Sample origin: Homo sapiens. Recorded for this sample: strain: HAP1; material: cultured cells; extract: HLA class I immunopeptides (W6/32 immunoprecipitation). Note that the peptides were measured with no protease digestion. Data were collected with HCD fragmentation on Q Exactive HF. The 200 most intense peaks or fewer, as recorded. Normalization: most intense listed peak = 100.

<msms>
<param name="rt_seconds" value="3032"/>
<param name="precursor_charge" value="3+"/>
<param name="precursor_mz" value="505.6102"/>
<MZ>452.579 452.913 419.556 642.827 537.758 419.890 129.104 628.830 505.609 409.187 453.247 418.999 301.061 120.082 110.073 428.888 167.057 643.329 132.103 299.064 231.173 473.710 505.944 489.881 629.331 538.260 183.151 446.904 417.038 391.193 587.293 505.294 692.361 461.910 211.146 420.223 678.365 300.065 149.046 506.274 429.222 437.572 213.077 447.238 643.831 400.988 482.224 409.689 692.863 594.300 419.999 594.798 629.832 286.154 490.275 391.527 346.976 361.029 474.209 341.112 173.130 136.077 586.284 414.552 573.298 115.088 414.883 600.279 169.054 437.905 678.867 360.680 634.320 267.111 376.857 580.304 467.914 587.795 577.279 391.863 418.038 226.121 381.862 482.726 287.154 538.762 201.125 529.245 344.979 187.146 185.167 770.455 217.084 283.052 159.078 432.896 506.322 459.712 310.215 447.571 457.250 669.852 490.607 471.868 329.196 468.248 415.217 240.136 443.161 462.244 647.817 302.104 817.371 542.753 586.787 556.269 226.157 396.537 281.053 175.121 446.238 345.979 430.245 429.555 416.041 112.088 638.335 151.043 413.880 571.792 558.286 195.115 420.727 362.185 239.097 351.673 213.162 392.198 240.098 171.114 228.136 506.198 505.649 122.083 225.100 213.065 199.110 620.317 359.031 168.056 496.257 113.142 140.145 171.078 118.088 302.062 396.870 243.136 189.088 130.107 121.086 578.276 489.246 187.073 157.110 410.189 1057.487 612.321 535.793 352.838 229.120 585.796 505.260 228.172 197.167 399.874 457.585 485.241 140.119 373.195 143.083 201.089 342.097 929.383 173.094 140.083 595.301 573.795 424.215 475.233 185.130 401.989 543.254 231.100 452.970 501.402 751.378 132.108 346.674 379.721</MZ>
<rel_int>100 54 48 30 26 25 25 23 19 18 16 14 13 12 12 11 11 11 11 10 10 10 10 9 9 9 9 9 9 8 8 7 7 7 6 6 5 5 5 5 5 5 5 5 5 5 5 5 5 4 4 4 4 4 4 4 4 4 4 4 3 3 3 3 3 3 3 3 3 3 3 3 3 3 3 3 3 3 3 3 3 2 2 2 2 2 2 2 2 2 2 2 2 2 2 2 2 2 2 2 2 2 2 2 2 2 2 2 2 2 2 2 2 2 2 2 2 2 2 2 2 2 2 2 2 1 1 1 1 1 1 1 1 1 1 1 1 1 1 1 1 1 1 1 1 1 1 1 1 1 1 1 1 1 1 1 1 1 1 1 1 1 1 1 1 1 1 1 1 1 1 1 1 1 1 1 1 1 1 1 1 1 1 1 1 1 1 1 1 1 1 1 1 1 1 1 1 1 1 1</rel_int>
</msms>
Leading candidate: REMREDEKPLVL
Conf.: firm
Not ruled out: n/a
Modifications: none | Precursor mass error: +10.9 ppm | Share of listed intensity explained: 23% | Bonds covered: 9 of 11 | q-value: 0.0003 | Organism: Homo sapiens | Neutral mass: 1513.809 Da | Order not shown by the fragments: R1-E2, M3-R4
Ions assigned:
112.088: immonium R-NH3
132.103: y1
213.162: y2-H2O
231.173: y2
286.154: b2
287.154: b4^2
310.215: internal-PLV
351.673: b5^2
409.187: b6^2
409.689: b6^2 M+1
410.189: b6^2 M+2
473.710: b7^2
474.209: b7^2 M+1
505.609: precursor^3
505.944: precursor^3 M+1
506.274: precursor^3 M+2
529.245: b8-NH3^2
537.758: b8^2
538.260: b8^2 M+1
538.762: b8^2 M+2
556.269: b4-NH3
573.298: b4
577.279: b9-H2O^2
586.284: b9^2
586.787: b9^2 M+1
634.320: b10-NH3^2
642.827: b10^2
643.329: b10^2 M+1
643.831: b10^2 M+2
692.361: b11^2
692.863: b11^2 M+1
817.371: b6
929.383: b7-NH3
1057.487: b8-NH3